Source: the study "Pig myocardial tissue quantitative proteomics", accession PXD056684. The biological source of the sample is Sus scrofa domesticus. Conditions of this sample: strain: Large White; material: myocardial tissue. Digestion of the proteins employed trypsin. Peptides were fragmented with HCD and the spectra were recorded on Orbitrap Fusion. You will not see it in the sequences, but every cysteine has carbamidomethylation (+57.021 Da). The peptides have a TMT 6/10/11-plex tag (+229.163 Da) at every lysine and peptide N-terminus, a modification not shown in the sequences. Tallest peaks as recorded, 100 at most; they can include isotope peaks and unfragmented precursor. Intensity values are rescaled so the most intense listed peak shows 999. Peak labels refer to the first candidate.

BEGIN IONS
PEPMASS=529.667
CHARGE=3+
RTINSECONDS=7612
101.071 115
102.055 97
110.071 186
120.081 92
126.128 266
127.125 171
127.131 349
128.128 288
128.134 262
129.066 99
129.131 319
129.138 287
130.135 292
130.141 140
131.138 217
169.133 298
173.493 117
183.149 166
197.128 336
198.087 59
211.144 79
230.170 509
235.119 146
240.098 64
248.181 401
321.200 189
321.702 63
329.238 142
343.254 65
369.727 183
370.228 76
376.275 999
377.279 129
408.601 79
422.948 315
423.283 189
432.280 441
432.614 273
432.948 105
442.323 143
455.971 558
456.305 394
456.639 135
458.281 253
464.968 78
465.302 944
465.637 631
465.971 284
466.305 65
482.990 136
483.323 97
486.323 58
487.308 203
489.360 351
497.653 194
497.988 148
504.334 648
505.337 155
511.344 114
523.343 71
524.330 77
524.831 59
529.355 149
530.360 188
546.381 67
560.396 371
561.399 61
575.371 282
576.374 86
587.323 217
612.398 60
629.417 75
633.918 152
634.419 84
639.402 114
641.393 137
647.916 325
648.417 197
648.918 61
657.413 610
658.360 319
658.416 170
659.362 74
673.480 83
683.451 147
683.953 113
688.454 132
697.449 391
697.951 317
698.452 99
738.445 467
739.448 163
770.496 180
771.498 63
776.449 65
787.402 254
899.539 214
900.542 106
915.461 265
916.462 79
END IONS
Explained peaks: 376.275 = y1 +K | 504.334 = y2 +Q | 575.371 = y3 +A | 688.454 = y4 +L | 329.238 = b1 +V | 442.323 = b2 +L | 657.413 = b4 +SQ | 770.496 = b5 +I | 899.539 = b6 +E | 486.323 = y2-18 | 487.308 = y2-17 | 511.344 = b3-18 | 639.402 = b4-18 | 629.417 = a4 | 101.071 = Q immonium | 102.055 = E immonium | 230.170 = cleaved tag | 126.128 = tag reporter | 127.125 = tag reporter | 127.131 = tag reporter | 128.128 = tag reporter | 128.134 = tag reporter | 129.131 = tag reporter | 129.138 = tag reporter | 130.135 = tag reporter | 130.141 = tag reporter | 131.138 = tag reporter | 377.279 = y1+i | 505.337 = y2+i | 576.374 = y3+i | 658.416 = b4+i | 771.498 = b5+i | 900.542 = b6+i
Candidate: VLSQIELAQK
Confidence: high
Modifications: only the fixed ones
Elemental formula: C66[13C]8H129N15[15N]2O20
Theoretical neutral mass: 1585.9809 Da
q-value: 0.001